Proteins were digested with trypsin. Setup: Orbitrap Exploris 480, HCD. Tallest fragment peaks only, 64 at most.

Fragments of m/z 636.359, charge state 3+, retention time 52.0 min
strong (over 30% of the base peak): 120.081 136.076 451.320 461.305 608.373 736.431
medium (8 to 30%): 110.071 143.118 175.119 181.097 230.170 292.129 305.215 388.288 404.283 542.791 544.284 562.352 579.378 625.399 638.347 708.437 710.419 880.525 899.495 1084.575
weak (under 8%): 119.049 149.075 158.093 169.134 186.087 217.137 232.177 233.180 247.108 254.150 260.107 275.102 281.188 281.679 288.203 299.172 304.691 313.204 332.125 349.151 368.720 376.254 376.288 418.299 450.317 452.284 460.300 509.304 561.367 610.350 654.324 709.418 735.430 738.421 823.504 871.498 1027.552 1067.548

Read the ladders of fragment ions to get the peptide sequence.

Neutral mass 1906.055 Da (precursor m/z 636.359, 3+).

y ladder, starting at 19.018 for water plus a proton, read from the C-terminus:
y1 451.320: +432.302 = K(+304.21)
y2 579.378: +128.058 = Q
y3 710.419: +131.041 = M
y4 823.504: +113.085 = L/I
y5 880.525: +57.021 = G
MH+ exceeds the last y ion by 1026.54, corresponding to a stretch that the mass alone does not identify

b series (read from the N-terminus; start 1.007, a proton):
b1 404.283: +403.276 = V with the terminal +304.21
b2 461.305: +57.022 = G
b3 608.373: +147.068 = F
b4 736.431: +128.058 = Q
b5 899.495: +163.064 = Y
b6 1027.552: +128.057 = Q
b7 1084.575: +57.023 = G

The spectrum is assigned to [+304.2071]-VGFQYQGIMQK[+304.2071], calculated mass 1906.063 Da. The mass differences alone cannot distinguish L from I.

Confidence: almost certain
Peak identities: 136.076 Imm-Y, 736.431 b4, 451.320 y1, 608.373 b3, 120.081 Imm-F, 461.305 b2, 710.419 y3, 579.378 y2, 305.215 whole tag, 404.283 b1, 562.352 y2-NH3, 899.495 b5, 1084.575 b7, 708.437 a4, 292.129 int(QY), 880.525 y5, 186.087 int(QG), 376.288 a1, 871.498 a5, 349.151 int(YQG), 1027.552 b6, 561.367 y2-H2O, 281.679 y2-NH3++, 158.093 int(QG-CO), 299.172 int(QGI), 823.504 y4, 260.107 int(MQ), 1067.548 b7-NH3